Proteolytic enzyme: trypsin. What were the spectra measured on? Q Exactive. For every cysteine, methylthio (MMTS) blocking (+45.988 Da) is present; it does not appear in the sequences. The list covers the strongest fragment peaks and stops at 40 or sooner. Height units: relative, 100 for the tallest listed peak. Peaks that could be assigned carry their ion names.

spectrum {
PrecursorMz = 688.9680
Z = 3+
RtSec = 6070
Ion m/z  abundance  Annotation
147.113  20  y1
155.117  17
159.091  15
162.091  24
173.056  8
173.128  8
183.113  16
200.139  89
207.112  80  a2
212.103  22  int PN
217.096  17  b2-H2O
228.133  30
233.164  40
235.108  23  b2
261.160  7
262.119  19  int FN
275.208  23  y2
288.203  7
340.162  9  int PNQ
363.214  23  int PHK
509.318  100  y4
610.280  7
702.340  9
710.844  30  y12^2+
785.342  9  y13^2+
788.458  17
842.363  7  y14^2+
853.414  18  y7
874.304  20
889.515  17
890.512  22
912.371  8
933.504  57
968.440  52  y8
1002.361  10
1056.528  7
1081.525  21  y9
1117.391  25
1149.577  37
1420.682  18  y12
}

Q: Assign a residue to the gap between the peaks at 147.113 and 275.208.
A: Here the gap is 128.095, a match for lysine (K) with its residue mass of 128.095.

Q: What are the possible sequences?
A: FSFNCPNQIDNDDPHKK
Probability: 0.99

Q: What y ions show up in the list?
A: y1, y2, y4, y7, y8, y9, y12, y13 and y14.

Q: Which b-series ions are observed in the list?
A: b2.

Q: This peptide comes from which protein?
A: Putative glycosyltransferase HOC1 (HOC1, P47124), residues 359 to 375.

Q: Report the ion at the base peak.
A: That's y4 at m/z 509.318, in other words the last 4 residues (PHKK), charge 1+.